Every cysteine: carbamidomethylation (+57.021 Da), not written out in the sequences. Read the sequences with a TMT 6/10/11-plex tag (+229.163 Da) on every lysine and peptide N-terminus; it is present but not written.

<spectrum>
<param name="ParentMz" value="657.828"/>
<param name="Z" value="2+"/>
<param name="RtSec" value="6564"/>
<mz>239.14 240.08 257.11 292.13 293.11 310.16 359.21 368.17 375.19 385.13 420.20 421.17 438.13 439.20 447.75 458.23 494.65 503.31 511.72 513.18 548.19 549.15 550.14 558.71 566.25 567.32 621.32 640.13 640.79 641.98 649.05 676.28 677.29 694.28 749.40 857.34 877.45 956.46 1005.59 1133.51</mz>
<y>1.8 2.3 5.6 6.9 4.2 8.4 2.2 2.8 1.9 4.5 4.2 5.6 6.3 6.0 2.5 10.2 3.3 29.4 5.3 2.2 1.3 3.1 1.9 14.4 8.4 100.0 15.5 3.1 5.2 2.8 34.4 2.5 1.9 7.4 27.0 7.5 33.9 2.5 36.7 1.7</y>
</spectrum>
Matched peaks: y(2) at 310.16, y(3) at 438.13, y(4) at 566.25, y(5) at 694.28, y(6) at 857.34, y(7) at 956.46, b(1) at 359.21, b(2) at 458.23, b(3) at 621.32, b(4) at 749.40, b(5) at 877.45, b(6) at 1005.59, b(7) at 1133.51, y(2)-H2O at 292.13, y(3)-H2O at 420.20, y(3)-NH3 at 421.17, y(4)-H2O at 548.19, y(4)-NH3 at 549.15, y(5)-H2O at 676.28, p-H2O^2 at 649.05
Sequence: EVYQQQQY - 0.99
Modified residues: only the fixed ones | Elemental formula: C56[13C]4H88N13[15N]O19 | Backbone bonds with an ion: 7 of 7 | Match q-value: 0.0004

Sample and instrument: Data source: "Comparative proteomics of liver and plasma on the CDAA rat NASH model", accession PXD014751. The biological source of the sample is Rattus norvegicus. Digestion: trypsin. Mass spectrometer: Orbitrap Fusion Lumos. Fragmentation method: CID. Fragment tolerance: 0.5 m/z.